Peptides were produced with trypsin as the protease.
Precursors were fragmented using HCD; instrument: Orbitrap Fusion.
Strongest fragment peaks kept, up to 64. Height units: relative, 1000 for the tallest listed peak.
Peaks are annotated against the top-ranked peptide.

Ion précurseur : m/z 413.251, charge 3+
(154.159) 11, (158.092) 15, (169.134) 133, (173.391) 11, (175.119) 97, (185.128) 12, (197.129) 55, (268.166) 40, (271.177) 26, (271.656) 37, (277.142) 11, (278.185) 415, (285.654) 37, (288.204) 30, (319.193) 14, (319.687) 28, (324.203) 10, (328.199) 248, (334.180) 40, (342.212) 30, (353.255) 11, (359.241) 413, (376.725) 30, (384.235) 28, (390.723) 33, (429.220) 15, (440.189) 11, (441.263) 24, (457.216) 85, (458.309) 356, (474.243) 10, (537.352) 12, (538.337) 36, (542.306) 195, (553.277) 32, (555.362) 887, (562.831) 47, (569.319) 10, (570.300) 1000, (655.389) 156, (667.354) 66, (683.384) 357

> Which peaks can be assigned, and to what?
y1 +R	175.119
y2 +L	288.204
y3 +A	359.241
y4 +V	458.309
y5 +P	555.362
y5++	278.185
y10++	562.831
b3 +LNR	384.235
b5 +GE	570.300
b5++	285.654
b6 +I	683.384
b7++ +P	390.723
y1-NH3	158.092
y2-NH3	271.177
y3-NH3	342.212
y5-NH3	538.337
b5-NH3	553.277
b5-NH3++	277.142
a5	542.306
a6	655.389
PV-CO internal	169.134
AL internal	185.128
PV internal	197.129
PVA internal	268.166
NRGE internal	457.216

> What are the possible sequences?
1) LNRGEIPVALR (prob. 99%)

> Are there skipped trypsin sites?
1 in total, after R3.